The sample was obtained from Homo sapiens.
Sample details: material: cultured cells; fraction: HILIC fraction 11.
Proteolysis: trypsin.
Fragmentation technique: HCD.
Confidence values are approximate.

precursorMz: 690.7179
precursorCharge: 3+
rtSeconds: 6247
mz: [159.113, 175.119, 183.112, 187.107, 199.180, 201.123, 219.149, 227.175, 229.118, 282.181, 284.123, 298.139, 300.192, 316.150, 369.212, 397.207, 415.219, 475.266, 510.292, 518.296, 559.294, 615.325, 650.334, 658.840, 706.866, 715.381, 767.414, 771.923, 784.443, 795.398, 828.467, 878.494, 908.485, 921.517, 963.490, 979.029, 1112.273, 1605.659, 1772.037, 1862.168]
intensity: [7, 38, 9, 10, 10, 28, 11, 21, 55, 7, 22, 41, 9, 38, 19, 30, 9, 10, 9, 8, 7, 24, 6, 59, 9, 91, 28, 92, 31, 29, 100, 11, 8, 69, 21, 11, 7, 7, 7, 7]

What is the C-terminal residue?
Arginine, written R.

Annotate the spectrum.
{"y(1)": 175.119, "y(7)": 784.443, "y(11) 2+": 615.325, "y(12) 2+": 658.840, "y(13) 2+": 715.381, "y(14) 2+": 771.923, "y(15) 2+": 828.467, "y(17) 2+": 921.517, "y(18) 2+": 979.029, "b(2)": 229.118, "b(3)": 316.150, "b(4)": 415.219, "y(7)-NH3": 767.414, "y(13)-NH3 2+": 706.866, "b(3)-H2O": 298.139, "b(4)-H2O": 397.207, "b(5)-H2O": 510.292, "a(2)": 201.123, "int. SV-CO": 159.113, "int. SV": 187.107, "int. LL-CO": 199.180, "int. LL": 227.175, "int. SVL-H2O": 282.181, "int. SVL": 300.192}

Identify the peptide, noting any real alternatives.
1) LDSVLLLSSMNLPGGELRR	99%

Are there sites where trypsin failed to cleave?
1, after R18.